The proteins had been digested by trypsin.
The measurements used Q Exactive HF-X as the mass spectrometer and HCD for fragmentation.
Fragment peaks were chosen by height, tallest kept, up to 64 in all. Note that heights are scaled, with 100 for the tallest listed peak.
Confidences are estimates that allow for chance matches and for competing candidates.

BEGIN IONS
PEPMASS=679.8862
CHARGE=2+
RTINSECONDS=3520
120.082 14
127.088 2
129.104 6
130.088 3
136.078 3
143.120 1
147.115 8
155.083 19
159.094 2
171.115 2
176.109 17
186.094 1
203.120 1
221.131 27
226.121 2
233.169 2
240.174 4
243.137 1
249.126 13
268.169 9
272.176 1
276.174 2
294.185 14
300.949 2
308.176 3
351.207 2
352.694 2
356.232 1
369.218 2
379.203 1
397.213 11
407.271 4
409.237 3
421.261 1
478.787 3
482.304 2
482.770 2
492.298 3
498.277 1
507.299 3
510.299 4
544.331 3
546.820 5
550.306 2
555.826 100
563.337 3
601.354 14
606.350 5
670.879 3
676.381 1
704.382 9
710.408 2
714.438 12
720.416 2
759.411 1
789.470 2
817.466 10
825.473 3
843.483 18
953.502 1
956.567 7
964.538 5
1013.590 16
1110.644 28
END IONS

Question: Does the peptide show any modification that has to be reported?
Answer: Modifications to report: none.

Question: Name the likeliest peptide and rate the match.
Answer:
  FTPGIEIGHIFK	confident

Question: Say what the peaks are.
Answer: imm F at 120.08; PG-CO internal at 127.09; y1-H2O at 129.10; y1-NH3 at 130.09; GI-CO internal at 143.12; y1 at 147.12; PG internal at 155.08; GI internal at 171.12; a2 at 221.13; IE internal at 243.14; b2 at 249.13; PGI internal at 268.17; y2-H2O at 276.17; y2 at 294.19; IGH internal at 308.18; TPGI internal at 369.22; PGIE internal at 397.21; y3 at 407.27; IGHI internal at 421.26; y8²⁺ at 478.79; b5-H2O at 498.28; y9²⁺ at 507.30; PGIEI internal at 510.30; y4 at 544.33; y10-H2O²⁺ at 546.82; y10²⁺ at 555.83; y5 at 601.35; y11²⁺ at 606.35; p-H2O²⁺ at 670.88; y6 at 714.44; y7-H2O at 825.47; y7 at 843.48; y8 at 956.57; y9 at 1013.59; y10 at 1110.64

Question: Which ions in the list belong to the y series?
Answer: y1, y2, y3, y4, y5, y6, y7, y8, y9, y10 and y11.